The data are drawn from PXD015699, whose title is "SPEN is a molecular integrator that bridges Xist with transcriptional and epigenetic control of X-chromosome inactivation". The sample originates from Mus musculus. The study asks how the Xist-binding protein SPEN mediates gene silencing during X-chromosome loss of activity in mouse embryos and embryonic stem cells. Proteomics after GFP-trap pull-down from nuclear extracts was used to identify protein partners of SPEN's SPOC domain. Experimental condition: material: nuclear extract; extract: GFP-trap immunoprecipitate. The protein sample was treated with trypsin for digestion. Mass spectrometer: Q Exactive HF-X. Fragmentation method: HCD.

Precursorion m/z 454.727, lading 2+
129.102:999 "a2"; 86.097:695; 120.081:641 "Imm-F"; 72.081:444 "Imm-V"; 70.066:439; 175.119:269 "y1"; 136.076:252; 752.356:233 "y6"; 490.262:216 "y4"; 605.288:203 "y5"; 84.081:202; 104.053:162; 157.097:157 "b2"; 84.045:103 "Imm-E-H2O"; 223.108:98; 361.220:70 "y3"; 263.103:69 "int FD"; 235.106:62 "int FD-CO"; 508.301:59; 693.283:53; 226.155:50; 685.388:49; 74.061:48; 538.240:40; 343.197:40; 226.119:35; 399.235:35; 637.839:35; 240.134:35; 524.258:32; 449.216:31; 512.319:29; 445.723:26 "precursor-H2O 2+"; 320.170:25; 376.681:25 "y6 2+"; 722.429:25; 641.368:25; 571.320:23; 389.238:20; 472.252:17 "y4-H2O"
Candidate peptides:
1. GVFDESVR - 99%
Mods: none | Intensity explained: 58% | Backbone bonds with an ion: 5 of 7 | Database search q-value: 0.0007 | Observed mass: 907.439 Da